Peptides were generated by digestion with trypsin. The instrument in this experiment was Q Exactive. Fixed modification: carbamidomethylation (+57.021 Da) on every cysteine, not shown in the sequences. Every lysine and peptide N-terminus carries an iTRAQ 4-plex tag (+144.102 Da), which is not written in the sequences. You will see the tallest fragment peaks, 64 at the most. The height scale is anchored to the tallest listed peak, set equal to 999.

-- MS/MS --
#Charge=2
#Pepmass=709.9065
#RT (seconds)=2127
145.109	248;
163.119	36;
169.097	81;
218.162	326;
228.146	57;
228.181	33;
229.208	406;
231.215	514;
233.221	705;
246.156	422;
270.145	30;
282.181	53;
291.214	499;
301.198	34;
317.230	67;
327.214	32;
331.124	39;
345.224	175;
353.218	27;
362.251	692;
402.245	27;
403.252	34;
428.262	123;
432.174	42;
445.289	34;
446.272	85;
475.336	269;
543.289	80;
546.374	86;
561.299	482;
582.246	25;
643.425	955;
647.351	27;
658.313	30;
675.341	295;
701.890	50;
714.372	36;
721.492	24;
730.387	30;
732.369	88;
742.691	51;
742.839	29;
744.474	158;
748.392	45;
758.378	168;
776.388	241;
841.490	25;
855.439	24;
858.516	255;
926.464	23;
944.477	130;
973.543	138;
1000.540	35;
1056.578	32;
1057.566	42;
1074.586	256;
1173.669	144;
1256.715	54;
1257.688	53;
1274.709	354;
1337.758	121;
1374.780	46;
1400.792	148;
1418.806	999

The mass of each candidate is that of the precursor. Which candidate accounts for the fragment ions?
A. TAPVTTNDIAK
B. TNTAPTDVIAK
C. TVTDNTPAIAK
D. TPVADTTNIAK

Answer: C (TVTDNTPAIAK). A count of matched b and y ions gives 7 for A, 9 for B, 17 for C and 7 for D.

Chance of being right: 99%
Annotation:
  1418.806 precursor
  643.425 y5
  362.251 y2
  291.214 y1
  561.299 b4
  246.156 b1
  218.162 a1
  675.341 b5
  475.336 y3
  1074.586 y9
  858.516 y7
  145.109 intact tag
  776.388 b6
  345.224 b2
  758.378 b6-H2O
  744.474 y6
  973.543 y8
  944.477 b8
  428.262 b3-H2O
  546.374 y4
  446.272 b3
  169.097 internal-PA
  543.289 b4-H2O
  317.230 a2
  282.181 internal-PAI
  748.392 a6
  432.174 internal-TDNT
  1057.566 b9
  331.124 internal-TDN
  1056.578 y9-H2O
  327.214 b2-H2O
  658.313 b5-NH3
  270.145 internal-TPA
  647.351 a5
  353.218 internal-PAIA
  841.490 y7-NH3
  855.439 b7-H2O
  926.464 b8-H2O